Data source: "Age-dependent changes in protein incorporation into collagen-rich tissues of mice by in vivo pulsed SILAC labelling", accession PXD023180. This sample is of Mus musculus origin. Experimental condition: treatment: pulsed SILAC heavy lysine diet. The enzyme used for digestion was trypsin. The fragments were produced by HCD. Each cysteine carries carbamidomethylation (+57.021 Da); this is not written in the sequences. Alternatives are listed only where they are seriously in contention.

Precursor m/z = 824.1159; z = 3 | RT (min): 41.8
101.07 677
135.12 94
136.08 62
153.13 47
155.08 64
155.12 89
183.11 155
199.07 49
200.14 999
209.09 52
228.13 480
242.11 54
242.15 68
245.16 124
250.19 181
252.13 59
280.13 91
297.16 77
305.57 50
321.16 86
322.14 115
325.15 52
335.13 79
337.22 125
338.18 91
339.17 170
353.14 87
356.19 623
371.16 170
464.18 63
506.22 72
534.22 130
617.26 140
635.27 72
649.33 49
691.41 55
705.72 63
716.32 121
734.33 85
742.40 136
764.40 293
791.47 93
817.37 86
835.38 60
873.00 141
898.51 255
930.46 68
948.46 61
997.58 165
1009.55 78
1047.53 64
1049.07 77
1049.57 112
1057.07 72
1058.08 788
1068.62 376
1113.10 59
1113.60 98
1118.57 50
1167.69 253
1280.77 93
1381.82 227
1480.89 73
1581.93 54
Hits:
1. NLQPGSEYTVTLVAVK(+6)GNQQSPK(+6), probability 0.99
Formula: C95[13C]12H176N30O36
Error: -0.3 ppm
Explained intensity: 77%
Cleavages seen: 16 of 22
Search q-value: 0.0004
Neutral mass: 2469.326 Da
Marked peaks:
101.07 677 immonium Q
135.12 94 y1-H2O
136.08 62 immonium Y
153.13 47 y1
155.08 64 int(PG)
155.12 89 ?
183.11 155 ?
199.07 49 ?
200.14 999 a2
209.09 52 ?
228.13 480 b2
242.11 54 int(PGS)
242.15 68 int(LQ)
245.16 124 ?
250.19 181 y2
252.13 59 ?
280.13 91 ?
297.16 77 ?
305.57 50 ?
321.16 86 ?
322.14 115 ?
325.15 52 ?
335.13 79 ?
337.22 125 y3
338.18 91 b3-H2O
339.17 170 b3-NH3
353.14 87 ?
356.19 623 b3
371.16 170 int(PGSE)
464.18 63 ?
506.22 72 ?
534.22 130 int(PGSEY)
617.26 140 ?
635.27 72 int(PGSEYT)
649.33 49 ?
691.41 55 y13²⁺
705.72 63 y20³⁺
716.32 121 ?
734.33 85 ?
742.40 136 ?
764.40 293 y7
791.47 93 y15²⁺
817.37 86 ?
835.38 60 ?
873.00 141 y16²⁺
898.51 255 y8
930.46 68 ?
948.46 61 ?
997.58 165 y9
1009.55 78 y19²⁺
1047.53 64 ?
1049.07 77 y20-H2O²⁺
1049.57 112 y20-NH3²⁺
1057.07 72 ?
1058.08 788 y20²⁺
1068.62 376 y10
1113.10 59 y21-H2O²⁺
1113.60 98 y21-NH3²⁺
1118.57 50 ?
1167.69 253 y11
1280.77 93 y12
1381.82 227 y13
1480.89 73 y14
1581.93 54 y15